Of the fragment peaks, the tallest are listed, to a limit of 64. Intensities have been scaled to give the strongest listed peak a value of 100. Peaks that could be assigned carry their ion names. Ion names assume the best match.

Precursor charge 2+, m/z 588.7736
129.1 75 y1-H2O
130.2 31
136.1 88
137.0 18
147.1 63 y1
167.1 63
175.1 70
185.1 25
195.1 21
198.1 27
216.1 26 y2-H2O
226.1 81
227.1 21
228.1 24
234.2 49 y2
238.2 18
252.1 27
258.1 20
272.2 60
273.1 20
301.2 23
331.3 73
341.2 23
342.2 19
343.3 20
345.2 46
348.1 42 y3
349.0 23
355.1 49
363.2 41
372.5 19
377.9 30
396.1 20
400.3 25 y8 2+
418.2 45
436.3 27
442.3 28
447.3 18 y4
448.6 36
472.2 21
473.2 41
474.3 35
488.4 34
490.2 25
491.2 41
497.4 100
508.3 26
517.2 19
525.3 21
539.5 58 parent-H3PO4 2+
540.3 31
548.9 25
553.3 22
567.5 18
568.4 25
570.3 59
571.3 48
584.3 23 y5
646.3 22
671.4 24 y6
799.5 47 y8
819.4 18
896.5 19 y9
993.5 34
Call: IS[Phospho]PGASHVNSK
Certainty: 0.99
Other contenders: none found
Mods: phosphorylation on S2 | Elemental formula: C46H78N15O19P | Calculated mass: 1175.5336 Da | Error: -0.8 ppm | Explained intensity: 21% | Protein's organism: Mus musculus

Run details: Sample organism: Mus musculus. Analysis was carried out on Orbitrap Fusion Lumos. MS2 resolution: low (0.5 m/z tolerance).